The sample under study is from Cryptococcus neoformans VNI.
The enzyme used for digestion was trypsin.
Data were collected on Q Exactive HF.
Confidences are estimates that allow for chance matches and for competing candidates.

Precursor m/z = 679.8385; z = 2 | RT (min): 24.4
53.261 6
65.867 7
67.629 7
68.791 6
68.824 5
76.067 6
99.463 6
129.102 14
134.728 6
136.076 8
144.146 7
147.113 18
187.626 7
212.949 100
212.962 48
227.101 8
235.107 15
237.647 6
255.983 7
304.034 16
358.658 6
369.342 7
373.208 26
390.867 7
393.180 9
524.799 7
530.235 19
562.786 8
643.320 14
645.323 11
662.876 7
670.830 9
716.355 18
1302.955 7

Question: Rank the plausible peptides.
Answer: YASAHIAASNPEK
Confidence in the match: confident, 99%

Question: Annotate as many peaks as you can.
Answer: 129.102 = y(1)-H2O, 136.076 = imm. Y, 147.113 = y(1), 235.107 = b(2), 373.208 = y(3), 393.180 = b(4), 530.235 = b(5), 562.786 = y(11)++, 643.320 = b(6), 645.323 = y(6), 670.830 = precursor-H2O++, 716.355 = y(7)

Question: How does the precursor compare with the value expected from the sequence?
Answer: Theoretical m/z = 679.8386, thus error = -0.1 ppm.

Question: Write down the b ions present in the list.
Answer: b2, b4, b5 and b6.

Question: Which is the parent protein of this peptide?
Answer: Large subunit ribosomal protein L22 (CNAG_06447, J9VZ02), residues 4 to 16.